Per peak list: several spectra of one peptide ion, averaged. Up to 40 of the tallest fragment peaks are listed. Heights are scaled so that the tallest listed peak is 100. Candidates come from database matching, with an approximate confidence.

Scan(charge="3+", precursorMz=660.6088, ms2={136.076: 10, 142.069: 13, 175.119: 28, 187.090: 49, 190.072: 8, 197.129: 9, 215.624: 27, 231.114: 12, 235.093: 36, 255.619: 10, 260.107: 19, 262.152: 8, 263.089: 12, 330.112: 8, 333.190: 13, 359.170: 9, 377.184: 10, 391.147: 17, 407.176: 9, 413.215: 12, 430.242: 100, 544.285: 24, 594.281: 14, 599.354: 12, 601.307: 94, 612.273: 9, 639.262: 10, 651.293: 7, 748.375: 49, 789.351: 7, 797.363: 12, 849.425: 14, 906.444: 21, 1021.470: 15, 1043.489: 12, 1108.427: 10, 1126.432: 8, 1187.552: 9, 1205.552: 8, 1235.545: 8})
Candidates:
* MMQFMT[+42.0106]M[+15.9949]DGTFGNPASR (0.50)
* MMQFM[+15.9949]T[+42.0106]MDGTFGNPASR (0.50)
The fragments leave the site open.
Organism: Escherichia coli
Peak labels (first sequence):
y4 430.242
y6 601.307
y7 748.375
a2 235.093
y1 175.119
y4²⁺ 215.624
y5 544.285
y9 906.444
int MQ 260.107
b3 391.147
y10 1021.470
y8 849.425
y3 333.190
b2 263.089
y4-NH3 413.215
int MQF 407.176
y2 262.152

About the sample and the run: Sample origin: Escherichia coli. Frag. method: HCD.